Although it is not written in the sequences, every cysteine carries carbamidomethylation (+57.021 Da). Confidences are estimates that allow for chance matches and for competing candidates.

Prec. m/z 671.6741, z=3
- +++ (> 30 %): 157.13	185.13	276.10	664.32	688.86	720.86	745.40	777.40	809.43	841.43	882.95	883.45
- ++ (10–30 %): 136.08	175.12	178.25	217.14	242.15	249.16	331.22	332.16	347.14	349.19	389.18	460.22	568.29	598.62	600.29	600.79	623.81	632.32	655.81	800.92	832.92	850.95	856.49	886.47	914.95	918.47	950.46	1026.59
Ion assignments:
175.12	y1 +R
331.22	y2 +R
600.29	y10++
664.32	y11++ +Q
720.86	y12++ +I
777.40	y13++ +I
841.43	y14++ +Q
914.95	y15++ +M[Oxidation]
950.46	y16++ +A
185.13	b2 +LA
332.16	b3 +M[Oxidation]
460.22	b4 +Q
568.29	y10-CH4SO++
632.32	y11-CH4SO++
655.81	y11-NH3++
688.86	y12-CH4SO++
745.40	y13-CH4SO++
809.43	y14-CH4SO++
832.92	y14-NH3++
882.95	y15-CH4SO++
918.47	y16-CH4SO++
157.13	a2
242.15	internal QI
276.10	internal M[Oxidation]Q
347.14	internal AM[Oxidation]Q
389.18	internal M[Oxidation]QI
136.08	immonium Y
600.79	y10++ 13C
883.45	y15-CH4SO++ 13C
Candidate peptides:
1. LAM[Oxidation]QIIQM[Oxidation]AGMYLGERR	60%
2. LAM[Oxidation]QIIQMAGM[Oxidation]YLGERR	35%
Positional isomers that this scan does not fully resolve.

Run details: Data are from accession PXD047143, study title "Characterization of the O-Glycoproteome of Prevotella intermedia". Origin (species): Prevotella intermedia ATCC 25611 = DSM 20706. Conditions of this sample: strain: ATCC 25611. Proteolysis was carried out with trypsin. Spectrometer: Orbitrap Fusion Lumos.